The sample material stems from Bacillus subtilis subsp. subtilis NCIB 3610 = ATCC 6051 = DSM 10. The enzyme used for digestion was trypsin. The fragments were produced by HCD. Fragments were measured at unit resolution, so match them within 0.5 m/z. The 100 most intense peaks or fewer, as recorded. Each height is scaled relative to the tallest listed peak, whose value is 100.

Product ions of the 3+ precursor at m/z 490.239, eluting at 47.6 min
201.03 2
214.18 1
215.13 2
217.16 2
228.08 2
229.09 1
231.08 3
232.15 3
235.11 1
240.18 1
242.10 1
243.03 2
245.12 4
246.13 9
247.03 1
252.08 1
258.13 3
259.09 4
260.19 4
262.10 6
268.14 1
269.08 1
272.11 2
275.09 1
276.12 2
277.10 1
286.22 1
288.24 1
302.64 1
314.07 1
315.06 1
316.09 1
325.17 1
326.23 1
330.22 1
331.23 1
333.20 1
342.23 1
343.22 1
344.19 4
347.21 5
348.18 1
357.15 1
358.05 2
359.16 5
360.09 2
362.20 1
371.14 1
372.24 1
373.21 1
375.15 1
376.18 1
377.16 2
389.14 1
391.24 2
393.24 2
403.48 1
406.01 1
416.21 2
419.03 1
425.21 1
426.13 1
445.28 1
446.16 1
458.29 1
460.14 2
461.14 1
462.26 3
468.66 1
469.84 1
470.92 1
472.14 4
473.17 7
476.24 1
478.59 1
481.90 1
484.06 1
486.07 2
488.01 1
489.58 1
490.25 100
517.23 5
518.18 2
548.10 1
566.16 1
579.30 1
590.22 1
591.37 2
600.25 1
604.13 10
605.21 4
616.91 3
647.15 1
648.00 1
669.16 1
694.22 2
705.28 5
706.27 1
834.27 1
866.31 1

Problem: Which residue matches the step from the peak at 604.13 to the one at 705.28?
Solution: Here the gap is 101.15, a match for threonine (T) with its residue mass of 101.05.

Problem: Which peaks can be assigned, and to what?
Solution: 276.12 y2, 347.21 y3, 460.14 y4, 517.23 y5, 604.13 y6, 302.64 y6^2, 705.28 y7, 246.13 b2, 359.16 b3, 518.18 y5 M+1, 605.21 y6 M+1, 706.27 y7 M+1

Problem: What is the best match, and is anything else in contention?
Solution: MNIEEFTSGLAEK
Est. probability: 99%
Competing matches: -